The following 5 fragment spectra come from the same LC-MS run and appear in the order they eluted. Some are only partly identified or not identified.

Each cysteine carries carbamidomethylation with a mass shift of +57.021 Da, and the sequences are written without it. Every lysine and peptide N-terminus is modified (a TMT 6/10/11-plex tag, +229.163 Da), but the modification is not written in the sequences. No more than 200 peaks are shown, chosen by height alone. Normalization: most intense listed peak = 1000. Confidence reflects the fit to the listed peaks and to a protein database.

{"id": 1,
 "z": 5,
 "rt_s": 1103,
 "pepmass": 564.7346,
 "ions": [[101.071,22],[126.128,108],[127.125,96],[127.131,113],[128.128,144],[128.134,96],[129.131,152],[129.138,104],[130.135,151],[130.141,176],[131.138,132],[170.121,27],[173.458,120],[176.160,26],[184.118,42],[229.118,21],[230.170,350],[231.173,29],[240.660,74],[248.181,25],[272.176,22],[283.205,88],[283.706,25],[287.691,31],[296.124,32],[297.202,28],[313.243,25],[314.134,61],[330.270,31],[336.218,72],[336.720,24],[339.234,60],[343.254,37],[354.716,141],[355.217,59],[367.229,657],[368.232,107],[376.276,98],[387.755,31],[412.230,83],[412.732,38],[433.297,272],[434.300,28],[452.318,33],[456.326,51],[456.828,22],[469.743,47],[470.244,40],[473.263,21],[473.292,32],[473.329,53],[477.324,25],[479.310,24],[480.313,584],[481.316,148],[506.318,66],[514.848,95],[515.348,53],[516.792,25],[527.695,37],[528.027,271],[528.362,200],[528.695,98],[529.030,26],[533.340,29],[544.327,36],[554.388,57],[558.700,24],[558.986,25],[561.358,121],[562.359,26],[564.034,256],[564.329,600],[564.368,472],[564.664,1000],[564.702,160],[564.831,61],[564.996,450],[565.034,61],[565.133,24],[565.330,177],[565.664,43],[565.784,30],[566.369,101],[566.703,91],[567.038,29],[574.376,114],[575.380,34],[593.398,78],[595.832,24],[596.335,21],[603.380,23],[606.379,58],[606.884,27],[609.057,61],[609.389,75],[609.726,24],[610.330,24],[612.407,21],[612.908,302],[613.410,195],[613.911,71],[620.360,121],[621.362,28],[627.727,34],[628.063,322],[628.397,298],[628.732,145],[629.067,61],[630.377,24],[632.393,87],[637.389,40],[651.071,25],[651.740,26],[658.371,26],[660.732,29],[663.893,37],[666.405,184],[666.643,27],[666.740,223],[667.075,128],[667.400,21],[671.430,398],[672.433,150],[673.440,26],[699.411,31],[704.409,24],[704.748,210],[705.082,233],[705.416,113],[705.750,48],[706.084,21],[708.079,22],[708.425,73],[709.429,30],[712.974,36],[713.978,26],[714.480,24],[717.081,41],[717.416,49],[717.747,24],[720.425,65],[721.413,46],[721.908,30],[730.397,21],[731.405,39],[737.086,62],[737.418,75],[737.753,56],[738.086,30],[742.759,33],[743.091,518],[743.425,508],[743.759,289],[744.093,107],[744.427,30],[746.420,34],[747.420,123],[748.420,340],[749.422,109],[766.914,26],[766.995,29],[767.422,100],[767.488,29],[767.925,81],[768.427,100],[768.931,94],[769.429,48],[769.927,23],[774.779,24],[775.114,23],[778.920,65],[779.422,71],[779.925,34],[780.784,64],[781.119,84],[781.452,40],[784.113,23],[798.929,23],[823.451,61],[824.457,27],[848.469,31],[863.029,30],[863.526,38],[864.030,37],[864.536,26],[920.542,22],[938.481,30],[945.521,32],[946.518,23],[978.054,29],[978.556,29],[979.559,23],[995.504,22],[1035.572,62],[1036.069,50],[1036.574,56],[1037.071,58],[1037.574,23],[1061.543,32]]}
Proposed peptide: HLLDDN[Deamidated]GQDKPVKPPTK
ID confidence: very strong
Competing matches: n/a
PTMs: deamidation on N6; Monoisotopic mass: 2818.6364 Da; Mass error: +0.1 ppm; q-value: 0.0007
Peak identities: 367.229 -> b1, 480.313 -> b2, 743.091 -> y14+++, 743.425 -> y14+++ isotope, 671.430 -> y4, 230.170 -> tag ion, 628.063 -> y11+++, 612.908 -> y7++, 628.397 -> y11+++ isotope, 743.759 -> y14+++ 2nd isotope, 528.027 -> y8+++, 705.082 -> y13+++ isotope, 666.740 -> y12+++ isotope, 704.748 -> y13+++, 528.362 -> y8+++ isotope, 613.410 -> y7++ isotope, 666.405 -> y12+++, 130.141 -> reporter, 129.131 -> reporter, 130.135 -> reporter, 672.433 -> y4 isotope, 481.316 -> b2 isotope, 628.732 -> y11+++ 2nd isotope, 128.128 -> reporter, 354.716 -> b4++, 131.138 -> reporter, 667.075 -> y12+++ 2nd isotope, 574.376 -> y3, 127.131 -> reporter, 705.416 -> y13+++ 2nd isotope, 126.128 -> reporter, 744.093 -> y14+++ 3rd isotope, 368.232 -> b1 isotope, 129.138 -> reporter, 566.369 -> y9+++, 528.695 -> y8+++ 2nd isotope, 376.276 -> y1, 127.125 -> reporter, 128.134 -> reporter, 514.848 -> y5++, 566.703 -> y9+++ isotope, 781.119 -> y15+++ isotope, 412.230 -> b5++, 593.398 -> b3, 609.389 -> y10+++ isotope, 240.660 -> b2++, 708.425 -> b4, 336.218 -> y4++, 613.911 -> y7++ 2nd isotope, 780.784 -> y15+++, 629.067 -> y11+++ 3rd isotope, 609.057 -> y10+++, 823.451 -> b5, 339.234 -> a1, 355.217 -> b4++ isotope, 554.388 -> internal KPV, 515.348 -> y5++ isotope, 717.416 -> b13+++ isotope, 705.750 -> y13+++ 3rd isotope, 469.743 -> b6++, 184.118 -> b1++, 717.081 -> b13+++, 470.244 -> b6++ isotope, 781.452 -> y15+++ 2nd isotope, 412.732 -> b5++ isotope, 575.380 -> y3 isotope, 452.318 -> a2, 473.292 -> internal DK, 287.691 -> y3++, 709.429 -> b4 isotope, 938.481 -> b6, 231.173 -> tag ion isotope, 567.038 -> y9+++ 2nd isotope, 297.202 -> b3++, 824.457 -> b5 isotope, 658.371 -> internal GQDK, 529.030 -> y8+++ 3rd isotope, 673.440 -> y4 2nd isotope, 477.324 -> y2, 717.747 -> b13+++ 2nd isotope, 609.726 -> y10+++ 2nd isotope, 336.720 -> y4++ isotope, 101.071 -> immonium Q, 995.504 -> b7, 229.118 -> internal LD

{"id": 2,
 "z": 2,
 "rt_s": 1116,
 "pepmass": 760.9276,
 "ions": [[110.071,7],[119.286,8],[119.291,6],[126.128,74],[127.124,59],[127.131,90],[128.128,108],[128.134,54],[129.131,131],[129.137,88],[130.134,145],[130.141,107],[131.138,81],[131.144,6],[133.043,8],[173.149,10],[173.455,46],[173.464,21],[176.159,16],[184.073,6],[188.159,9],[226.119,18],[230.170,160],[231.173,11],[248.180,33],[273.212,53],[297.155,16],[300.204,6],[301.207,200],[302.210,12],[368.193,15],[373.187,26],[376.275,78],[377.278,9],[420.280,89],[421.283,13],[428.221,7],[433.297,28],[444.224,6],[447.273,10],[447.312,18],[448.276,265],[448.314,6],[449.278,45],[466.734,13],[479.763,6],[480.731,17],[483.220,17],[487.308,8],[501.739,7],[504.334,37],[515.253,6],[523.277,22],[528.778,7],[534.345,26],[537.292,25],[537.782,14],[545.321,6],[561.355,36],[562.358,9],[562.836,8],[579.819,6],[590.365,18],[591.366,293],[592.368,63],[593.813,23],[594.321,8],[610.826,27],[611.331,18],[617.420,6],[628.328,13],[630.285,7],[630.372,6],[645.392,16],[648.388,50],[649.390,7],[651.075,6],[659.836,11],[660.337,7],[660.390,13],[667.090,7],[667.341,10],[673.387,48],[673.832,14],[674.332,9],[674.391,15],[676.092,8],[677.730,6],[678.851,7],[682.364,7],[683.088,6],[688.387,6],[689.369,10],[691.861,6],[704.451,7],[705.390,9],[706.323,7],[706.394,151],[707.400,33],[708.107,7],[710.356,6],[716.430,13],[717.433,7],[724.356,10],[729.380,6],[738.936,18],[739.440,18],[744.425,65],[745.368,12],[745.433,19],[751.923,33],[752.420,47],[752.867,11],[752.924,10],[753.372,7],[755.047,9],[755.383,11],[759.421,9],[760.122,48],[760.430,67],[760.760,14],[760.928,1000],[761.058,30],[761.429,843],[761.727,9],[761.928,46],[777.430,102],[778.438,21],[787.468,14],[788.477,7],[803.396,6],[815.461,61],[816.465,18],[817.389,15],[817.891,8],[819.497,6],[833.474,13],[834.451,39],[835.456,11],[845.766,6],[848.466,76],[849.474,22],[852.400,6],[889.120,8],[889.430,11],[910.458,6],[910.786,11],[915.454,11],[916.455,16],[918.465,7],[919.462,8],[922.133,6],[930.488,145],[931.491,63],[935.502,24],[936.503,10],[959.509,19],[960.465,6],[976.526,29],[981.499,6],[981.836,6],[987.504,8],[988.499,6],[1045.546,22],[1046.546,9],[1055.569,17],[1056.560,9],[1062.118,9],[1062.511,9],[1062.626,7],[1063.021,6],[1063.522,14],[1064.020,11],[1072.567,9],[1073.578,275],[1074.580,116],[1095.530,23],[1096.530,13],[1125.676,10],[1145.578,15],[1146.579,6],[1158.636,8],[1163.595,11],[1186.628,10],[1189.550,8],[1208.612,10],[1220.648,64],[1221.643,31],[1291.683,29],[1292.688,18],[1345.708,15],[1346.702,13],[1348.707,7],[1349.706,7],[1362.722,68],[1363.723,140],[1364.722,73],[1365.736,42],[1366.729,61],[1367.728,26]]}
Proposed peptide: AFPQAAN[Deamidated]GSAK
ID confidence: very strong
Competing matches: n/a
PTMs: deamidation on N7; Monoisotopic mass: 1519.8400 Da; Mass error: +0.4 ppm; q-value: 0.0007
Peak identities: 760.928 -> prec++, 761.429 -> prec++ isotope, 591.366 -> y4, 1073.578 -> y9, 448.276 -> b2, 301.207 -> b1, 230.170 -> tag ion, 706.394 -> y5, 130.134 -> reporter, 930.488 -> b7, 129.131 -> reporter, 1074.580 -> y9 isotope, 128.128 -> reporter, 130.141 -> reporter, 777.430 -> y6, 127.131 -> reporter, 420.280 -> a2, 129.137 -> reporter, 131.138 -> reporter, 376.275 -> y1, 848.466 -> y7, 126.128 -> reporter, 744.425 -> b5, 1220.648 -> y10, 592.368 -> y4 isotope, 931.491 -> b7 isotope, 815.461 -> b6, 127.124 -> reporter, 128.134 -> reporter, 273.212 -> a1, 673.387 -> b4, 752.420 -> prec-NH3++, 761.928 -> prec++ 2nd isotope, 449.278 -> b2 isotope, 707.400 -> y5 isotope, 751.923 -> prec-H2O++, 1221.643 -> y10 isotope, 976.526 -> y8, 610.826 -> y10++, 373.187 -> internal FPQ, 534.345 -> y3, 537.292 -> y9++, 849.474 -> y7 isotope, 778.438 -> y6 isotope, 745.433 -> b5 isotope, 959.509 -> a8, 226.119 -> internal PQ, 611.331 -> y10++ isotope, 447.312 -> y2, 816.465 -> b6 isotope, 483.220 -> internal PQAAN[Deamidated], 1055.569 -> y9-H2O, 645.392 -> a4, 297.155 -> internal PQA, 368.193 -> internal PQAA, 1145.578 -> b10, 674.391 -> b4 isotope, 787.468 -> a6, 421.283 -> a2 isotope, 716.430 -> a5, 302.210 -> b1 isotope, 231.173 -> tag ion isotope, 752.924 -> prec-NH3++ isotope, 689.369 -> y5-NH3, 377.278 -> y1 isotope, 987.504 -> b8, 717.433 -> a5 isotope, 528.778 -> y9-NH3++, 788.477 -> a6 isotope, 448.314 -> y2 isotope, 444.224 -> internal FPQA, 688.387 -> y5-H2O, 131.144 -> reporter, 1146.579 -> b10 isotope, 988.499 -> b8 isotope, 479.763 -> y8-H2O++

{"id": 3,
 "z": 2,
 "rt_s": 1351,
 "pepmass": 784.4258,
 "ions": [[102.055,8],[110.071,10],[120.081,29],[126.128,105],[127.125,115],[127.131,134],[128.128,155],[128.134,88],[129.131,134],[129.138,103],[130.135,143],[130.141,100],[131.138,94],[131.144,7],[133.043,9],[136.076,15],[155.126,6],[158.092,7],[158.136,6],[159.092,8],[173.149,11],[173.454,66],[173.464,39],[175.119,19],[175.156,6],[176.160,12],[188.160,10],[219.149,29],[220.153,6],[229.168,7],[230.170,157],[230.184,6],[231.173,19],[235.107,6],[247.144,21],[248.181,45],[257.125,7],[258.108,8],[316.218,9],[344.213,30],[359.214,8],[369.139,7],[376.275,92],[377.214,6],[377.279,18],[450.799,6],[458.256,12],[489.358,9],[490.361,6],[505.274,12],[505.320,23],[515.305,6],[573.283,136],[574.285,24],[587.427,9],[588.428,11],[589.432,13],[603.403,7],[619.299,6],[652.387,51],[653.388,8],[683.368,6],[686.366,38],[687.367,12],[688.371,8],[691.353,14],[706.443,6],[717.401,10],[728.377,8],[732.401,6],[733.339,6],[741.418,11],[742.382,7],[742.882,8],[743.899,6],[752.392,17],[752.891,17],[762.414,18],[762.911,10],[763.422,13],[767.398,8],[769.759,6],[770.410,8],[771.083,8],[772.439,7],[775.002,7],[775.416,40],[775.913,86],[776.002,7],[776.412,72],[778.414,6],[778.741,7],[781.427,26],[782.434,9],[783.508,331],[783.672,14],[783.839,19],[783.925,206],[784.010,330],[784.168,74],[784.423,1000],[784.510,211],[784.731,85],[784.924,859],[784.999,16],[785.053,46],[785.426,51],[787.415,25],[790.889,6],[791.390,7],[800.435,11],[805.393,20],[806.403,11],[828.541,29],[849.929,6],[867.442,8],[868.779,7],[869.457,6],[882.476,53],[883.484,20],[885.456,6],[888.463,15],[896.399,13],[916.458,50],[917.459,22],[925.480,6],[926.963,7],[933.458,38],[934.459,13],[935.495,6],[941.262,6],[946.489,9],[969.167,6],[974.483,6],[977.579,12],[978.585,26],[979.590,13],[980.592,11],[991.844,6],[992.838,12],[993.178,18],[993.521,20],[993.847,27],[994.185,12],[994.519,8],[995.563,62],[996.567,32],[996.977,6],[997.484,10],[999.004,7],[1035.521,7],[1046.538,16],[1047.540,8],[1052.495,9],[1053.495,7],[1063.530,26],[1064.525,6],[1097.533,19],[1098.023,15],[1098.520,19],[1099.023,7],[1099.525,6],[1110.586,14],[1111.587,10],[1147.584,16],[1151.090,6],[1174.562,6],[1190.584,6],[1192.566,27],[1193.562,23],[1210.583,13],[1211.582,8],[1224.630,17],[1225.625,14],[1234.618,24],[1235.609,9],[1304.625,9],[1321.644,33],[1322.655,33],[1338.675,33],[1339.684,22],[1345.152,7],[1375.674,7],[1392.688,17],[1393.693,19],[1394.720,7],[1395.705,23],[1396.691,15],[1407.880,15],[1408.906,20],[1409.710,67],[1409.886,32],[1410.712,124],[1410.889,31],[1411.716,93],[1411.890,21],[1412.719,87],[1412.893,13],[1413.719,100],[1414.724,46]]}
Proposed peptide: NNDITEFEK
ID confidence: very strong
Competing matches: n/a
PTMs: only the fixed ones; Monoisotopic mass: 1566.8295 Da; Mass error: +4.8 ppm; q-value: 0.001
Peak identities: 784.423 -> prec++, 784.924 -> prec++ isotope, 230.170 -> tag ion, 128.128 -> reporter, 130.135 -> reporter, 573.283 -> b3, 129.131 -> reporter, 127.131 -> reporter, 127.125 -> reporter, 126.128 -> reporter, 129.138 -> reporter, 130.141 -> reporter, 131.138 -> reporter, 376.275 -> y1, 128.134 -> reporter, 775.913 -> prec-NH3++, 776.412 -> prec-NH3++ isotope, 995.563 -> y6, 882.476 -> y5, 785.426 -> prec++ 2nd isotope, 652.387 -> y3, 916.458 -> b6, 775.416 -> prec-H2O++, 686.366 -> b4, 996.567 -> y6 isotope, 344.213 -> b1, 120.081 -> immonium F, 1192.566 -> b8, 1063.530 -> b7, 781.427 -> y4, 787.415 -> b5, 574.285 -> b3 isotope, 1193.562 -> b8 isotope, 505.320 -> y2, 917.459 -> b6 isotope, 883.484 -> y5 isotope, 231.173 -> tag ion isotope, 377.279 -> y1 isotope, 1224.630 -> y8, 888.463 -> a6, 1225.625 -> y8 isotope, 1110.586 -> y7, 763.422 -> y4-H2O, 687.367 -> b4 isotope, 458.256 -> b2, 1111.587 -> y7 isotope, 316.218 -> a1, 782.434 -> y4 isotope, 102.055 -> immonium E, 653.388 -> y3 isotope, 688.371 -> b4 2nd isotope, 131.144 -> reporter, 1174.562 -> b8-H2O, 1064.525 -> b7 isotope

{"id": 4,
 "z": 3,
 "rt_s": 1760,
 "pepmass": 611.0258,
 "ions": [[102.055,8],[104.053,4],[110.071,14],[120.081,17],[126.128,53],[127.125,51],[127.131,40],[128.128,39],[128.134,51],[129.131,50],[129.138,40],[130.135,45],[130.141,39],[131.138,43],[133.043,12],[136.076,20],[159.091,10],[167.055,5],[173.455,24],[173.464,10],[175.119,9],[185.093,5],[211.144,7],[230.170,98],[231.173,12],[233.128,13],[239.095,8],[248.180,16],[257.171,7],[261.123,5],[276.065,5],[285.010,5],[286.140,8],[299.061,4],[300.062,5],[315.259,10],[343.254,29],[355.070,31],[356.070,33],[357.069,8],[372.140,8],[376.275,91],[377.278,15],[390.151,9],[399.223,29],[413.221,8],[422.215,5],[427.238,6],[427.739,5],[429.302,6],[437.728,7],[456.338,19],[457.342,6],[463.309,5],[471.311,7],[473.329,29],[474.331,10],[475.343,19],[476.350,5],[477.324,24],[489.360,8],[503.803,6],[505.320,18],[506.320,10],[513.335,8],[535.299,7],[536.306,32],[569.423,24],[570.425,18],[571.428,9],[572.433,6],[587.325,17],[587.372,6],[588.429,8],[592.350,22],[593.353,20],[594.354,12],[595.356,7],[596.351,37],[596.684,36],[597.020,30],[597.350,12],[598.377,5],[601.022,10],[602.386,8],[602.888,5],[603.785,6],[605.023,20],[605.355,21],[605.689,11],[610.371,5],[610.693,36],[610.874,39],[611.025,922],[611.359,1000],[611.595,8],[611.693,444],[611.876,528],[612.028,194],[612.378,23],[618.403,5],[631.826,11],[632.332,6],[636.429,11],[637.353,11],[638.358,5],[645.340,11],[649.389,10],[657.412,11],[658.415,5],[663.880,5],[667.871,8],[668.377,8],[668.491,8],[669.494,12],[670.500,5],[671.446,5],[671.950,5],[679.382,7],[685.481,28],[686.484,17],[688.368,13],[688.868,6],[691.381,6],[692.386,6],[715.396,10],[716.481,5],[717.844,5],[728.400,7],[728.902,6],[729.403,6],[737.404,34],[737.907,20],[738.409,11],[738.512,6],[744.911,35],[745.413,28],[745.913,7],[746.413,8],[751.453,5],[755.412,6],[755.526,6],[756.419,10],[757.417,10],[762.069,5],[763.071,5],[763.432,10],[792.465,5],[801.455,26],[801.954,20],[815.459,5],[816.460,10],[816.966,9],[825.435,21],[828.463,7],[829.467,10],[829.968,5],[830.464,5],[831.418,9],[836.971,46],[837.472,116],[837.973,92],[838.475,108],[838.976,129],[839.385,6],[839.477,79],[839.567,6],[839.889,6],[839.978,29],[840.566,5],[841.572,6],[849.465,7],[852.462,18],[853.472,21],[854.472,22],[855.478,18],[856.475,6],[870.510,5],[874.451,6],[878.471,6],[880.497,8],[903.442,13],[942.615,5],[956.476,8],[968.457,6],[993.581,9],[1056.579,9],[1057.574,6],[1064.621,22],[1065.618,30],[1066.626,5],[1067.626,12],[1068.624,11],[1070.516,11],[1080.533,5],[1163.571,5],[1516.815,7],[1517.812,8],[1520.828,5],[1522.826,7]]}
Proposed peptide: unknown

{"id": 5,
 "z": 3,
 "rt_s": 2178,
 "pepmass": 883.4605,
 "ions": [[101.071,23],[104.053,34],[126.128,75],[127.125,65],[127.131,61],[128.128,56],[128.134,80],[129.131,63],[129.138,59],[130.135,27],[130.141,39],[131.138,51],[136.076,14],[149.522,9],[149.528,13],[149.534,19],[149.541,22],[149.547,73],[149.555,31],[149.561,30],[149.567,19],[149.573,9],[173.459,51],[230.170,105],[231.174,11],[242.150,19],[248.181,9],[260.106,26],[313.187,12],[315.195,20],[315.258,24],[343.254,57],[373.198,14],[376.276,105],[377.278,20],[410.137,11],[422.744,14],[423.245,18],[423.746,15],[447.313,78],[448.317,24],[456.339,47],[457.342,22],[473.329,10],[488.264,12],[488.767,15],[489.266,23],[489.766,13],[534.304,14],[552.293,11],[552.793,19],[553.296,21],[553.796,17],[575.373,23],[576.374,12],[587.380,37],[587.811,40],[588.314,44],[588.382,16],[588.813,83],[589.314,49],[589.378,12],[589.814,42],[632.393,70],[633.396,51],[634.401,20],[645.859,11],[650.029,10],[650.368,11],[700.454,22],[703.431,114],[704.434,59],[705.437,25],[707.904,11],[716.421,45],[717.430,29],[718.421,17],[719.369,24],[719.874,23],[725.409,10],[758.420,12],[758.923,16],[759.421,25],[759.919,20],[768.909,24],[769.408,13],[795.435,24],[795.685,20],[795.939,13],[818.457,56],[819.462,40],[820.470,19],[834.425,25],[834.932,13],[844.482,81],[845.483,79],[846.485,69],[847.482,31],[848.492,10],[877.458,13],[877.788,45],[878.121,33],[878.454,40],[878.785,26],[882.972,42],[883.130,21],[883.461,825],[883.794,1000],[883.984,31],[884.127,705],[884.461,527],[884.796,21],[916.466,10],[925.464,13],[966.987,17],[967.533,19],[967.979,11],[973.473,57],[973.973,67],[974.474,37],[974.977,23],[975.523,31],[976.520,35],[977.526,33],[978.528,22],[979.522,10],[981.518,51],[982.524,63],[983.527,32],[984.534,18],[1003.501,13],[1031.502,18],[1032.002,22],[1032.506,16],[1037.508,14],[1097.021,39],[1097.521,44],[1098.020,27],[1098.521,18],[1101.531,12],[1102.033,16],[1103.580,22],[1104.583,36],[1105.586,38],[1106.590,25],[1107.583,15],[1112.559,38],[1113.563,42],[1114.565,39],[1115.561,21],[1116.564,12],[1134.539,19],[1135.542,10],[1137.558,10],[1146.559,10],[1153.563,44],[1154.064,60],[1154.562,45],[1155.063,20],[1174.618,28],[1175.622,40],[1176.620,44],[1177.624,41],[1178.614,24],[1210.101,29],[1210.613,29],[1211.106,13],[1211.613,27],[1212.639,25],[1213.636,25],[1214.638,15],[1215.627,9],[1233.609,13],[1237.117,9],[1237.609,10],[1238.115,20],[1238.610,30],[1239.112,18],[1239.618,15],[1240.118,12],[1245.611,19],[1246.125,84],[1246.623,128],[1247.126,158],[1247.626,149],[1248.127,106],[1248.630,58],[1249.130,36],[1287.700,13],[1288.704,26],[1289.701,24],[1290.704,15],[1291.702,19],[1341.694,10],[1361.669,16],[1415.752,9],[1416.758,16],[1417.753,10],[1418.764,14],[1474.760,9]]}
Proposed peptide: LLMEQMQALQVMYDAGQAK + a sodium ion in place of a proton (+21.982 Da) (site open)
ID confidence: strong
Competing matches: n/a
Peak identities: 883.794 -> prec+++ isotope, 883.461 -> prec+++, 884.127 -> prec+++ 2nd isotope, 884.461 -> prec+++ 3rd isotope, 703.431 -> y5, 376.276 -> y1, 230.170 -> tag ion, 844.482 -> b5, 128.134 -> reporter, 845.483 -> b5 isotope, 447.313 -> y2, 126.128 -> reporter, 632.393 -> y4, 846.485 -> b5 2nd isotope, 127.125 -> reporter, 129.131 -> reporter, 127.131 -> reporter, 1154.064 -> y18++ isotope, 704.434 -> y5 isotope, 129.138 -> reporter, 343.254 -> b1, 128.128 -> reporter, 633.396 -> y4 isotope, 131.138 -> reporter, 456.339 -> b2, 877.788 -> prec-NH3+++, 1154.562 -> y18++ 2nd isotope, 716.421 -> b4, 1097.521 -> y17++ isotope, 1153.563 -> y18++, 1176.620 -> b8 2nd isotope, 1177.624 -> b8 3rd isotope, 878.454 -> prec-NH3+++ 2nd isotope, 1175.622 -> b8 isotope, 130.141 -> reporter, 1097.021 -> y17++, 587.380 -> b3, 976.520 -> b6 isotope, 104.053 -> immonium M, 878.121 -> prec-NH3+++ isotope, 977.526 -> b6 2nd isotope, 847.482 -> b5 3rd isotope, 975.523 -> b6, 717.430 -> b4 isotope, 1174.618 -> b8, 1098.020 -> y17++ 2nd isotope, 130.135 -> reporter, 878.785 -> prec-NH3+++ 3rd isotope, 705.437 -> y5 2nd isotope, 448.317 -> y2 isotope, 315.258 -> a1, 101.071 -> immonium Q, 575.373 -> y3, 1103.580 -> b7, 978.528 -> b6 3rd isotope, 1032.002 -> y16++ isotope, 457.342 -> b2 isotope, 377.278 -> y1 isotope, 1155.063 -> y18++ 3rd isotope, 634.401 -> y4 2nd isotope, 1134.539 -> y8, 1098.521 -> y17++ 3rd isotope, 1031.502 -> y16++, 966.987 -> y15++, 1361.669 -> y10, 588.382 -> b3 isotope, 1032.506 -> y16++ 2nd isotope, 136.076 -> immonium Y, 1287.700 -> b9, 1233.609 -> y9, 1003.501 -> y7, 877.458 -> prec-H2O+++, 576.374 -> y3 isotope, 313.187 -> internal QAL, 231.174 -> tag ion isotope, 1135.542 -> y8 isotope, 1474.760 -> y11, 1415.752 -> b10

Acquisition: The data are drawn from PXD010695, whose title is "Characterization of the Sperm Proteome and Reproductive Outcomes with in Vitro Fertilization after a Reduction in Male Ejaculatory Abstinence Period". Sample source (organism): Homo sapiens. Sample conditions: material: sperm from semen; clinical group: normal. Protease used: trypsin. The spectra come from Orbitrap Fusion, and fragmentation was by HCD.